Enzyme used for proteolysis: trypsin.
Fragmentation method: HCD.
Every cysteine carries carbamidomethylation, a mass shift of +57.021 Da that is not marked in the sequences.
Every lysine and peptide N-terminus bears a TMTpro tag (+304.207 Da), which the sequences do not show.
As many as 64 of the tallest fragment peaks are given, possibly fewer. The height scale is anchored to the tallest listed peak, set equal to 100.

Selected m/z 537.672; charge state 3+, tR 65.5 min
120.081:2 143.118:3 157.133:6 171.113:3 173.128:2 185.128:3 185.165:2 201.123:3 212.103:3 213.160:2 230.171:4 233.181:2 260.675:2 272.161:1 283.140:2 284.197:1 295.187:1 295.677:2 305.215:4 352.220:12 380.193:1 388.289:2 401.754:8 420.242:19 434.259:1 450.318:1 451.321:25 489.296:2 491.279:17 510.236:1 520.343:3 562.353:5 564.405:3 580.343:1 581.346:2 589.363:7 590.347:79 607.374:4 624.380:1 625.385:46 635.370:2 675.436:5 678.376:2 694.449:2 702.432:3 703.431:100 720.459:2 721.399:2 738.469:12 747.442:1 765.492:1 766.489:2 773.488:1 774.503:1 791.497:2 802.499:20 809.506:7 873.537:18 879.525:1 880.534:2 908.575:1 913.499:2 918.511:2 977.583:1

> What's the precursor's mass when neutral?
Subtract 1.00728 from the m/z and multiply the result by 3: 1609.994 Da.

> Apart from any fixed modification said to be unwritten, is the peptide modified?
Yes: deamidation on N1.

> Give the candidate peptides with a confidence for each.
  N[Deamidated]AVIVALSSK: 99%

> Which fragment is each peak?
ion	m/z
internal AV-CO	143.12
internal AL-CO	157.13
internal AV	171.11
internal LS-CO	173.13
internal AL	185.13
internal VI-CO	185.17
internal LS	201.12
internal VI	213.16
y2-H2O^2+	260.68
internal ALS	272.16
internal AVI	284.20
cleaved tag	305.22
b1	420.24
y1	451.32
b2	491.28
y2-H2O	520.34
a3	562.35
b3	590.35
y3-H2O	607.37
y3	625.39
a4	675.44
b4	703.43
y4-H2O	720.46
y4	738.47
a5	774.50
y5-H2O	791.50
b5	802.50
y5	809.51
b6	873.54
y6	908.58

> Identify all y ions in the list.
y1, y3, y4, y5 and y6.

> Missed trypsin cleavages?
None were missed.